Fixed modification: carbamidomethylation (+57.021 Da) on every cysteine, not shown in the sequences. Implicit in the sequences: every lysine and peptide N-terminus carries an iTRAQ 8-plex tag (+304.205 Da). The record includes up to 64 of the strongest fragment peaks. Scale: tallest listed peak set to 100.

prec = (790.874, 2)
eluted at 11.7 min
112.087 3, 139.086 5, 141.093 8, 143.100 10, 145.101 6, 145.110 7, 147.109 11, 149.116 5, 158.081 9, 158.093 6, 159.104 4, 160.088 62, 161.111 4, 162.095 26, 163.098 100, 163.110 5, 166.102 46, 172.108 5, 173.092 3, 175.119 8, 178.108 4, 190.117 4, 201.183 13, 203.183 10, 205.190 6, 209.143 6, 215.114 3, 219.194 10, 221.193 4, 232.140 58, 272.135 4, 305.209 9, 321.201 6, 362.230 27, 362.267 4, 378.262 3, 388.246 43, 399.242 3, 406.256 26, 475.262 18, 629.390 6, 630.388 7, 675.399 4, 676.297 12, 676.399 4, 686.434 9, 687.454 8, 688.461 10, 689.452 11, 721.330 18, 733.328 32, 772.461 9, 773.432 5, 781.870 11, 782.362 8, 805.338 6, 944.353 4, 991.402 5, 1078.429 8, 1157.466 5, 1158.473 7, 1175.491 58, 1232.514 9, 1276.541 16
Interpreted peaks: y1 +R = 175.119, y2 +G = 232.140, y6 = 676.297, y7 +E = 805.338, y9 +GE = 991.402, y10 +S = 1078.429, y11 +P = 1175.491, b1 +T = 406.256, y1-NH3 = 158.093, y2-NH3 = 215.114, y11-H2O = 1157.466, y11-NH3 = 1158.473, a1 = 378.262, p-H2O++ = 781.870, p-NH3++ = 782.362, immonium R-NH3 = 112.087, whole tag = 305.209
Top candidate: TPSGEESQNDGR (high, 99%)
PTMs: only the fixed ones
Theoretical neutral mass: 1579.7381 Da
Matched intensity: 27%
Cleavages seen: 7 of 11
Protein match: Carbamoyl phosphate synthase large chain (pyrA, B0JWX7)
Protein positions: 1025-1036
Protein's organism: Microcystis aeruginosa
Observed mass: 1579.733 Da
Order not shown by the fragments: G4-E5, S7-D10

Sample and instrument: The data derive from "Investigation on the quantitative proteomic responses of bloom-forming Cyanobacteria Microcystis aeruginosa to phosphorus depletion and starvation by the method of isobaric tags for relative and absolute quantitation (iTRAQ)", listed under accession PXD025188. The analysed material came from Microcystis aeruginosa. Sample conditions: strain: FACHB-905; material: cells; medium: BG-11 with varied phosphorus; time: 7 days; mixed conditions: phosphorus 5.4 mg/L (2 replicates), 0.054 mg/L (3 replicates), 0 mg/L (3 replicates); fraction: SCX fraction 5. Cleaved with trypsin. MS2 spectra: HCD, acquired on Q Exactive HF.